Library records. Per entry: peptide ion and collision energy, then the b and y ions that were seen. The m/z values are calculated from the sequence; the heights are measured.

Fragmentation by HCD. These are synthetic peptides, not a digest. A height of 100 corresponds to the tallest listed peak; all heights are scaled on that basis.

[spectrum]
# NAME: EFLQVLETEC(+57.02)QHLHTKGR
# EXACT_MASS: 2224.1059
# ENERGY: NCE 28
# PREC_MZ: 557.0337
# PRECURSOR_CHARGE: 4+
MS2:
mz:232.140 int:3.00 y2
mz:277.118 int:15.00 b2
mz:299.675 int:2.00 y5^2
mz:356.217 int:3.00 y6^2
mz:360.235 int:3.00 y3
mz:379.530 int:3.00 y9^3
mz:390.202 int:4.00 b3
mz:422.544 int:2.00 y10^3
mz:424.746 int:6.00 y7^2
mz:456.226 int:17.00 y11^3
mz:461.283 int:7.00 y4
mz:488.775 int:3.00 y8^2
mz:499.241 int:12.00 y12^3
mz:518.261 int:7.00 b4
mz:536.935 int:39.99 y13^3
mz:568.791 int:27.00 y9^2
mz:569.958 int:22.00 y14^3
mz:598.342 int:9.00 y5
mz:612.644 int:5.00 y15^3
mz:617.329 int:11.00 b5
mz:633.312 int:27.00 y10^2
mz:650.339 int:6.00 y16^3
mz:683.836 int:100.00 y11^2
mz:684.339 int:64.99 b17^3
mz:699.362 int:1.00 y17^3
mz:711.426 int:4.00 y6
mz:748.357 int:89.99 y12^2
mz:804.899 int:46.00 y13^2
mz:848.485 int:3.00 y7
mz:854.433 int:24.00 y14^2
mz:918.463 int:2.00 y15^2

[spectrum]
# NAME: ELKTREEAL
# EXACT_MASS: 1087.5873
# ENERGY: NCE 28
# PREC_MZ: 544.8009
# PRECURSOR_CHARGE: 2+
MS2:
mz:132.102 int:28.56 y1
mz:203.139 int:28.56 y2
mz:243.134 int:12.24 b2
mz:423.738 int:77.54 y7^2
mz:443.735 int:24.49 b7^2
mz:479.254 int:53.08 b8^2
mz:480.280 int:87.74 y8^2
mz:617.325 int:18.37 y5
mz:718.373 int:93.90 y6
mz:757.420 int:6.12 b6
mz:846.468 int:100.00 y7
mz:886.463 int:12.24 b7
mz:957.500 int:16.32 b8

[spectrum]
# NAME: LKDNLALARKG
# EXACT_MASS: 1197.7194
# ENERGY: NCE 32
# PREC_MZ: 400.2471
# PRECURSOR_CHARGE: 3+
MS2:
mz:204.134 int:4.00 y2
mz:242.186 int:6.00 b2
mz:272.682 int:8.00 y5^2
mz:308.200 int:4.00 y6^2
mz:357.213 int:4.00 b3
mz:360.235 int:7.00 y3
mz:421.764 int:4.00 y8^2
mz:431.272 int:54.00 y4
mz:471.256 int:12.00 b4
mz:479.277 int:5.00 y9^2
mz:543.325 int:16.00 y10^2
mz:544.357 int:100.00 y5
mz:584.340 int:8.00 b5
mz:615.394 int:66.02 y6
mz:655.377 int:7.00 b6
mz:728.478 int:9.00 y7
mz:842.521 int:7.00 y8
mz:957.548 int:13.00 y9

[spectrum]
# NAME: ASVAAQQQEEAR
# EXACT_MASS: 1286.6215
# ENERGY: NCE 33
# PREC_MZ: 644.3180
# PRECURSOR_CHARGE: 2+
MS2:
mz:159.076 int:13.00 b2
mz:175.119 int:11.00 y1
mz:246.156 int:23.00 y2
mz:258.145 int:37.01 b3
mz:329.182 int:32.01 b4
mz:375.199 int:15.00 y3
mz:380.683 int:2.00 y6^2
mz:400.219 int:9.00 b5
mz:444.712 int:7.00 y7^2
mz:480.231 int:6.00 y8^2
mz:504.241 int:20.00 y4
mz:515.749 int:7.00 y9^2
mz:528.278 int:3.00 b6
mz:565.283 int:5.00 y10^2
mz:632.300 int:37.99 y5
mz:656.336 int:3.00 b7
mz:760.358 int:58.98 y6
mz:888.417 int:73.00 y7
mz:959.454 int:100.00 y8
mz:1030.491 int:74.02 y9
mz:1129.560 int:7.00 y10

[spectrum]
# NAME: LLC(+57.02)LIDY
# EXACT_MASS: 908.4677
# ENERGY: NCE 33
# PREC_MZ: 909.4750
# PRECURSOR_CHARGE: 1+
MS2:
mz:227.175 int:14.00 b2
mz:297.108 int:3.00 y2
mz:387.206 int:100.00 b3
mz:500.290 int:22.00 b4
mz:613.374 int:3.00 b5

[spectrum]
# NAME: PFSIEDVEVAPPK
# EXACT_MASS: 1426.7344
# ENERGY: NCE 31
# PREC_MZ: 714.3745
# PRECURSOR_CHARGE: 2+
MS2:
mz:147.113 int:5.00 y1
mz:244.166 int:13.00 y2
mz:245.128 int:29.00 b2
mz:332.160 int:26.00 b3
mz:341.218 int:100.00 y3
mz:412.255 int:16.00 y4
mz:445.245 int:3.00 b4
mz:492.256 int:2.00 y9^2
mz:511.324 int:3.00 y5
mz:640.366 int:6.00 y6
mz:665.848 int:2.00 y12^2
mz:689.314 int:6.00 b6
mz:739.435 int:3.00 y7
mz:854.462 int:13.00 y8
mz:917.425 int:9.00 b8
mz:983.504 int:28.00 y9
mz:1016.494 int:6.00 b9
mz:1087.531 int:3.00 b10
mz:1096.589 int:10.00 y10
mz:1183.620 int:46.00 y11
mz:1330.689 int:12.00 y12

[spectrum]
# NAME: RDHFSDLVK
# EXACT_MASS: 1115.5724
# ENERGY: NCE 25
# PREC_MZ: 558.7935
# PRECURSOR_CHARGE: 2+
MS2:
mz:147.113 int:83.01 y1
mz:246.181 int:32.01 y2
mz:272.135 int:24.00 b2
mz:359.265 int:47.00 y3
mz:379.664 int:54.98 b6^2
mz:409.194 int:5.00 b3
mz:436.206 int:100.00 b7^2
mz:474.292 int:4.00 y4
mz:485.741 int:37.01 b8^2
mz:556.263 int:8.00 b4
mz:561.324 int:5.00 y5
mz:643.295 int:4.00 b5
mz:708.393 int:4.00 y6
mz:758.322 int:85.01 b6
mz:845.452 int:20.00 y7
mz:871.406 int:70.02 b7
mz:960.479 int:2.00 y8
mz:970.474 int:97.02 b8

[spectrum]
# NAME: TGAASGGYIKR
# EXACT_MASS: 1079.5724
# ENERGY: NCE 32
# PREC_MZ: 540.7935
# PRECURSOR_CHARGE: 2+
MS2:
mz:159.076 int:45.00 b2
mz:175.119 int:12.00 y1
mz:230.114 int:62.01 b3
mz:301.151 int:11.00 b4
mz:303.214 int:6.00 y2
mz:347.206 int:4.00 y6^2
mz:388.183 int:3.00 b5
mz:390.722 int:21.00 y7^2
mz:416.298 int:3.00 y3
mz:426.240 int:26.00 y8^2
mz:461.759 int:22.00 y9^2
mz:490.270 int:20.00 y10^2
mz:579.361 int:5.00 y4
mz:636.383 int:15.00 y5
mz:665.289 int:2.00 b8
mz:693.404 int:54.00 y6
mz:780.436 int:100.00 y7
mz:851.473 int:56.98 y8
mz:922.510 int:16.00 y9
mz:979.532 int:8.00 y10

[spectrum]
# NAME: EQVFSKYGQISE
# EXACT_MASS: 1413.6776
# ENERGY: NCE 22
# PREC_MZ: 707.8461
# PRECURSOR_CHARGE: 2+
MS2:
mz:148.060 int:13.00 y1
mz:235.092 int:100.00 y2
mz:258.108 int:62.01 b2
mz:348.177 int:21.00 y3
mz:357.177 int:36.01 b3
mz:476.235 int:5.00 y4
mz:504.245 int:8.00 b4
mz:529.761 int:4.00 y9^2
mz:533.257 int:5.00 y5
mz:534.261 int:8.00 b9^2
mz:579.295 int:5.00 y10^2
mz:590.803 int:11.00 b10^2
mz:634.320 int:10.00 b11^2
mz:643.325 int:2.00 y11^2
mz:696.320 int:10.00 y6
mz:719.372 int:2.00 b6
mz:824.415 int:16.00 y7
mz:882.436 int:3.00 b7
mz:911.447 int:35.01 y8
mz:939.457 int:1.00 b8
mz:1058.515 int:42.99 y9
mz:1067.516 int:9.00 b9
mz:1157.584 int:27.00 y10
mz:1180.600 int:11.00 b10

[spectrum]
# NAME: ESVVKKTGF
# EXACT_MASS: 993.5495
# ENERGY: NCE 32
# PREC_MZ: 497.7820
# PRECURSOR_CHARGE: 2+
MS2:
mz:166.086 int:37.01 y1
mz:217.082 int:30.00 b2
mz:223.108 int:23.00 y2
mz:316.150 int:21.00 b3
mz:324.155 int:10.00 y3
mz:340.211 int:18.01 y6^2
mz:389.745 int:17.00 y7^2
mz:415.243 int:29.00 b8^2
mz:433.261 int:50.98 y8^2
mz:452.250 int:43.99 y4
mz:580.345 int:100.00 y5
mz:679.414 int:79.00 y6
mz:778.482 int:18.99 y7

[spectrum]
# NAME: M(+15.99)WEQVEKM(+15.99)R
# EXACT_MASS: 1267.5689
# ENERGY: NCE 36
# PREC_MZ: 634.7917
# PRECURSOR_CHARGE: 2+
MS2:
mz:175.119 int:47.51 y1
mz:322.154 int:22.50 y2
mz:334.122 int:95.02 b2
mz:403.713 int:5.00 y6^2
mz:450.249 int:32.50 y3
mz:463.165 int:75.00 b3
mz:468.234 int:15.00 y7^2
mz:561.274 int:45.00 y8^2
mz:579.292 int:62.50 y4
mz:591.223 int:17.50 b4
mz:678.360 int:60.01 y5
mz:690.292 int:7.50 b5
mz:806.419 int:75.00 y6
mz:935.461 int:100.00 y7
mz:947.429 int:2.50 b7
mz:1121.541 int:12.50 y8